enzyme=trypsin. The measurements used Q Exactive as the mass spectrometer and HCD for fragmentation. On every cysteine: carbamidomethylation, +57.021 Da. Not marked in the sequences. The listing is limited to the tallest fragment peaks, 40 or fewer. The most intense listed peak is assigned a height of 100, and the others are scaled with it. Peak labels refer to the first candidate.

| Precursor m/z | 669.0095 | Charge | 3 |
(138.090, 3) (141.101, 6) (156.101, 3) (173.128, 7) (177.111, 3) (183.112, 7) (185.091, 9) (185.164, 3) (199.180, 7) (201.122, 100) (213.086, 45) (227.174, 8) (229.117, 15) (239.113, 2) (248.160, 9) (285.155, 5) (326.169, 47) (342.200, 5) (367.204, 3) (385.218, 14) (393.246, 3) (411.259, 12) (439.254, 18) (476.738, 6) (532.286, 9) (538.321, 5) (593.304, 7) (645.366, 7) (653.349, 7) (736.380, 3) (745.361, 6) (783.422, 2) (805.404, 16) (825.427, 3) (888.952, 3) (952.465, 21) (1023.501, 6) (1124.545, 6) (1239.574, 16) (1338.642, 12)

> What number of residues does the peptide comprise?
17 residues.

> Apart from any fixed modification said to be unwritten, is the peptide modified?
Nope.

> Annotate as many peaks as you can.
248.160 y2 +TK
385.218 y3 +H
532.286 y4 +F
645.366 y5 +L
805.404 y6 +C
952.465 y7 +F
476.738 y7++
1023.501 y8 +A
1124.545 y9 +T
1239.574 y10 +D
1338.642 y11 +V
888.952 y15++
229.117 b2 +DL
326.169 b3 +P
367.204 y3-H2O
201.122 a2
185.091 int PD-CO
199.180 int LI-CO
213.086 int PD
227.174 int LI
239.113 int HT
342.200 int DLI
439.254 int LPDL
538.321 int PDLIV
653.349 int PDLIVD

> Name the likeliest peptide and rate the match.
DLPDLIVDTAFCLFHTK - almost certain, 99%

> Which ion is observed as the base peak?
Peak m/z 201.122 -> a2: the first 2 residues (DL), charge 1+, minus CO.

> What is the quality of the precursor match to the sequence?
Expected m/z 669.0082; deviation +2.0 ppm.

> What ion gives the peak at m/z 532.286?
You are looking at y4 at m/z 532.286, which corresponds to the last 4 residues (FHTK), charge 1+.

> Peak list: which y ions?
y2, y3, y4, y5, y6, y7, y8, y9, y10, y11 and y15.